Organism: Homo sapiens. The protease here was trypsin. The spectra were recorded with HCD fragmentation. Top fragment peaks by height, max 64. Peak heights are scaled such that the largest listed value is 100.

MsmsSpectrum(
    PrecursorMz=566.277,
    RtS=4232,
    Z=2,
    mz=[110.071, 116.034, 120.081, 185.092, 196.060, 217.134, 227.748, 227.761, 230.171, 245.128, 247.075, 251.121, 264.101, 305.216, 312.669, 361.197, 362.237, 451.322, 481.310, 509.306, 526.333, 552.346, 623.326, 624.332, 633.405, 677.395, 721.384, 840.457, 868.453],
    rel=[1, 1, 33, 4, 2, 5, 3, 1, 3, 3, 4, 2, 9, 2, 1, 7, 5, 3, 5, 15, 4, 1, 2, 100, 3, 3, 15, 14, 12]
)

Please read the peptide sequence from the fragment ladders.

The precursor's neutral mass is 1130.539 Da, given m/z 566.277 and charge 2+.

b series, read from the N-terminus, beginning at a proton (1.007):
b1 362.237: +361.230 = G with the terminal +304.21
b2 509.306: +147.069 = F
b3 624.332: +115.026 = D
b4 721.384: +97.052 = P
b5 868.453: +147.069 = F
MH+ minus water minus the last b ion: 245.08 = a gap that may be M + N (this step gives no order)

Together the steps give [+304.2071]-GFDPF[gap 245.08], with each open stretch written as its mass.

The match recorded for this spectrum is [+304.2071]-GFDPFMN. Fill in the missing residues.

- MN: calculated 245.083, observed 245.08
Its calculated mass is 1130.539 Da, and the precursor gives 1130.539.

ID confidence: almost certain
Fragment ions: y1-NH3 (116.03); imm. F (120.08); PF-CO internal (217.13); PF internal (245.13); y2-NH3 (247.08); y2 (264.10); cleaved tag (305.22); b1 (362.24); a2 (481.31); b2 (509.31); b3 (624.33); b4 (721.38); a5 (840.46); b5 (868.45)